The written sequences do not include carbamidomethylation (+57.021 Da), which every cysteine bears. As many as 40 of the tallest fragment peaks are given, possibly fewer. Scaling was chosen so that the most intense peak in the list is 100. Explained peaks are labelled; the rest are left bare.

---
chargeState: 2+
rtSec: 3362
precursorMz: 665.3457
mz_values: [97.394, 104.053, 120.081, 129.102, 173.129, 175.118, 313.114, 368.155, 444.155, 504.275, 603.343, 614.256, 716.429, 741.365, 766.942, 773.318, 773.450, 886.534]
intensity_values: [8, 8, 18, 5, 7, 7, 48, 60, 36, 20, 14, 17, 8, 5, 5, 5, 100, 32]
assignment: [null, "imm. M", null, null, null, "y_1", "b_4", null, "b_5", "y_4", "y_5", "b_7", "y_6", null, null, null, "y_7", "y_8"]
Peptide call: [-17.0265]-QSGGMIGLVESLR (0.99)
Modified residues: cyclisation to pyroglutamate on the N-terminus
Molecular formula: C56H96N16O19S
Precursor error: +0.8 ppm
Share of listed intensity explained: 72%
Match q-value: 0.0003
Neutral mass: 1328.677 Da
Order taken from the database: Q1-G4, E10-L12

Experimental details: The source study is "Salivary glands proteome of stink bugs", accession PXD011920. Comparative proteomics of salivary glands from two phytophagous stink bugs, the invasive brown marmorated stink bug and the native southern green stink bug, to characterise salivary proteins potentially involved in plant-insect interactions. Salivary glands were dissected from mature females of each species and analysed by LC-MS/MS. Recorded for this sample: material: salivary glands (mature females); extract: soluble protein, trypsin digest. Cleaved with trypsin. The peptides were measured on Q Exactive Plus.